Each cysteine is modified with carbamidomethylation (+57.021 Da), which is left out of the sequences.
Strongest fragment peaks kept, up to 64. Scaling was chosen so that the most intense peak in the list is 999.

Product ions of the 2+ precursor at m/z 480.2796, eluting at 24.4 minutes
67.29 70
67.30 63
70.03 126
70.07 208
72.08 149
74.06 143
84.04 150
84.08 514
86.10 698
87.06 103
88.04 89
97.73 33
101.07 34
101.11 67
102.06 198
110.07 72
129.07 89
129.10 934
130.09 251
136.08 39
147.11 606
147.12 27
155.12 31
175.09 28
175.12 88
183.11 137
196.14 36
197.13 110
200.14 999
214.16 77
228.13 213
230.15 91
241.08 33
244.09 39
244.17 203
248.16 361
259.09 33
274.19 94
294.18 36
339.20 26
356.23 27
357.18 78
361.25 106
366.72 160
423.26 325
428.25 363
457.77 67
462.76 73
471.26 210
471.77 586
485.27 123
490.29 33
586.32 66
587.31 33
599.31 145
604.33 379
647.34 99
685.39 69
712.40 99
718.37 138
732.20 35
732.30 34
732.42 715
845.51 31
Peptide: NLKNEITK (99%)
Elemental formula: C41H74N12O14
Mass error: -0.1 ppm
Share of listed intensity explained: 73%
Bonds covered: 7 of 7
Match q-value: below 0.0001
Species: Homo sapiens
Assignments:
y1: 147.11
y2: 248.16
y3: 361.25
y4: 490.29
y5: 604.33
y6: 732.42
y6^2: 366.72
y7: 845.51
y7^2: 423.26
b2: 228.13
b3: 356.23
b5: 599.31
b6: 712.40
y1-H2O: 129.10
y1-NH3: 130.09
y2-H2O: 230.15
y5-H2O: 586.32
b3-NH3: 339.20
a1: 87.06
a2: 200.14
prec-NH3^2: 471.77
internal-NE: 244.09
internal-NEI: 357.18
internal-LKNE: 485.27
Imm-T: 74.06
Imm-E-H2O: 84.04
Imm-K-NH3: 84.08
Imm-L/I: 86.10
Imm-K: 101.11
Imm-E: 102.06

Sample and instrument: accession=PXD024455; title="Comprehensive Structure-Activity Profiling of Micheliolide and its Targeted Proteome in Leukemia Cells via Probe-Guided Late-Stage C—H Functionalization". Organism: Homo sapiens. Experimental condition: strain: M9-ENL1; material: cell lysate; extract: neutravidin pull-down with biotinylated micheliolide probe. Protein digestion was performed with trypsin. Data were collected with HCD fragmentation on Q Exactive Plus.